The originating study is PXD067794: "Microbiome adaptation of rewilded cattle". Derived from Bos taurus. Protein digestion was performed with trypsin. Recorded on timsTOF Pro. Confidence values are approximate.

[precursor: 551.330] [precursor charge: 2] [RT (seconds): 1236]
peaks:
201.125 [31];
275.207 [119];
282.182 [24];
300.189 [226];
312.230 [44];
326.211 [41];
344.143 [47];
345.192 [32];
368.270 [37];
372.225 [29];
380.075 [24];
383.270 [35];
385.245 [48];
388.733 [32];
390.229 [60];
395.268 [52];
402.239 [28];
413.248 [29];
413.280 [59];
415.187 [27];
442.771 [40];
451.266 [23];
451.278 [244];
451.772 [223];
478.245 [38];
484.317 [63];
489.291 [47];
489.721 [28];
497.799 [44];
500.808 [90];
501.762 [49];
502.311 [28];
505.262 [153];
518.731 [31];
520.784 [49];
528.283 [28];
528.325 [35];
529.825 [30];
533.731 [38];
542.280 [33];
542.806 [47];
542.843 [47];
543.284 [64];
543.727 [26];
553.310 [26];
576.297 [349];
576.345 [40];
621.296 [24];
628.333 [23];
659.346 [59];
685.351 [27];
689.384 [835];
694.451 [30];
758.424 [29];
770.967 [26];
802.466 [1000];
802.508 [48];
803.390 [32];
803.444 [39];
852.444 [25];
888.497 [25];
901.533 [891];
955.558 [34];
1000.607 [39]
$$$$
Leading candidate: TVVLLADN(+0.98)KK
Estimated probability: 0.99
Mods: deamidation on N8
Formula: C49H88N12O16
Calculated mass: 1100.6441 Da
Explained intensity: 68%
Bond coverage: 9 of 9
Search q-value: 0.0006
Measured neutral mass: 1100.645 Da
Order not shown by the fragments: none
Assignments:
- b2, 201.125
- y2, 275.207
- b3-H2O, 282.182
- b3, 300.189
- int(VVL), 312.230
- y6^2, 345.192
- y3-H2O, 372.225
- y3, 390.229
- b4-H2O, 395.268
- b4, 413.280
- y8^2, 451.266
- y9^2, 500.808
- y4, 505.262
- p-NH3^2, 542.806
- y5, 576.297
- y6, 689.384
- y7, 802.466
- y8, 901.533
- b9, 955.558
- y9, 1000.607